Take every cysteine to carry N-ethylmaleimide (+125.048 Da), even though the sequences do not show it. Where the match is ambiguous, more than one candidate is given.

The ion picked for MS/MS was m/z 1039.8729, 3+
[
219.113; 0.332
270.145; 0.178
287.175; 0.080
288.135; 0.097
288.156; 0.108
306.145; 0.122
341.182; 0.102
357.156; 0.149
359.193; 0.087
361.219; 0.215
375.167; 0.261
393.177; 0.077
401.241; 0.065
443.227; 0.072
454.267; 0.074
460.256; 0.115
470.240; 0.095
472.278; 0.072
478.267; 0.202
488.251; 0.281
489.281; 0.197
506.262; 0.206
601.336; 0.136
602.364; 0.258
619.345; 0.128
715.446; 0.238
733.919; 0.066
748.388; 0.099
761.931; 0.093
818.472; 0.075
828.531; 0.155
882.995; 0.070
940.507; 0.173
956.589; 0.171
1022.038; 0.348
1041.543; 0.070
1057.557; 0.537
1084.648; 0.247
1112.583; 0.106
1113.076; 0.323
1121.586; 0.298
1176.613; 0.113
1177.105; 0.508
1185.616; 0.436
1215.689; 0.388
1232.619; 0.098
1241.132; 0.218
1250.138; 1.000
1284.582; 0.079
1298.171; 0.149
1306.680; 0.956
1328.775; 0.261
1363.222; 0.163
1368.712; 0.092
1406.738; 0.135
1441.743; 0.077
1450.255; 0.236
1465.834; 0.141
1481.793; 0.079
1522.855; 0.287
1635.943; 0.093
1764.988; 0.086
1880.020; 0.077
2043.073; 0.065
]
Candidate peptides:
- AFSSLLEQQAYDELGHLMQQLLLQSVR, 99%
Elemental formula: C138H221N37O43S
Calculated monoisotopic mass: 3116.5965 Da
Mass error: +0.1 ppm
Bonds covered: 23 of 26
Identified fragments: 361.22 y3 +SVR, 489.28 y4 +Q, 602.36 y5 +L, 715.45 y6 +L, 828.53 y7 +L, 956.59 y8 +Q, 1084.65 y9 +Q, 1215.69 y10 +M, 1328.78 y11 +L, 1465.83 y12 +H, 1522.86 y13 +G, 761.93 y13++, 1635.94 y14 +L, 818.47 y14++, 1764.99 y15 +E, 883.00 y15++, 1880.02 y16 +D, 940.51 y16++, 2043.07 y17 +Y, 1022.04 y17++, 1057.56 y18++ +A, 1121.59 y19++ +Q, 1185.62 y20++ +Q, 1250.14 y21++ +E, 1306.68 y22++ +L, 1363.22 y23++ +L, 1406.74 y24++ +S, 1450.26 y25++ +S, 219.11 b2 +AF, 306.15 b3 +S, 393.18 b4 +S, 506.26 b5 +L, 619.35 b6 +L, 748.39 b7 +E, 1112.58 y19-H2O++, 1113.08 y19-NH3++, 1176.61 y20-H2O++, 1177.11 y20-NH3++, 1241.13 y21-H2O++, 1298.17 y22-NH3++, 1441.74 y25-NH3++, 288.14 b3-H2O, 375.17 b4-H2O, 488.25 b5-H2O, 601.34 b6-H2O, 478.27 a5, 270.15 int SSL-H2O, 288.16 int SSL, 401.24 int SSLL

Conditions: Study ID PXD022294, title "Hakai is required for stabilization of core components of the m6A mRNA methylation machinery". Species: Drosophila melanogaster. Recorded for this sample: strain: S2R+; material: cells; genotype: control knockdown (lacZ dsRNA). Digest: trypsin. Spectra from Q Exactive Plus, fragmentation method HCD.